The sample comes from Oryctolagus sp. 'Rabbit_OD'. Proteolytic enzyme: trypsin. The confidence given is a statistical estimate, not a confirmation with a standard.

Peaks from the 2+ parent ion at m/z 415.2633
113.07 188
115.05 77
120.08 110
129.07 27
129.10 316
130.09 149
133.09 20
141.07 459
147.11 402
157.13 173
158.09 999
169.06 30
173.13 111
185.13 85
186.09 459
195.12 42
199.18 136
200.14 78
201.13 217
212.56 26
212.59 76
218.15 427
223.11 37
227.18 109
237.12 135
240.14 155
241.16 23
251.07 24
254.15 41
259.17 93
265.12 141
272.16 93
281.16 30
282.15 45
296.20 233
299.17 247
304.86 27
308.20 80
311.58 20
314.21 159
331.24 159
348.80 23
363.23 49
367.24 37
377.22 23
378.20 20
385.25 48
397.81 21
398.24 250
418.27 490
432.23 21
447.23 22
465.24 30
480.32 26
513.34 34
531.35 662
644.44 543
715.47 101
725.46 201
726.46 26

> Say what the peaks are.
158.09: a2
531.35: y5
644.44: y6
186.09: b2
147.11: y1
129.10: y1-H2O
299.17: b3
201.13: internal IS
157.13: internal AI-CO
314.21: y3-NH3
331.24: y3
130.09: y1-NH3
173.13: internal IS-CO
715.47: y7
272.16: internal AIS
185.13: internal AI
385.25: internal AISI
282.15: b3-NH3
254.15: internal AIS-H2O
513.34: y5-H2O
281.16: b3-H2O
169.06: b2-NH3

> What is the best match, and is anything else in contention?
NAISIALK (0.85); alternatively NAISILAK (0.10)

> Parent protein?
Zinc finger protein 280C (ZNF280C, A0A5F9D4J0, Oryctolagus cuniculus), residues 587 to 594.

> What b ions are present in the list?
b2 and b3.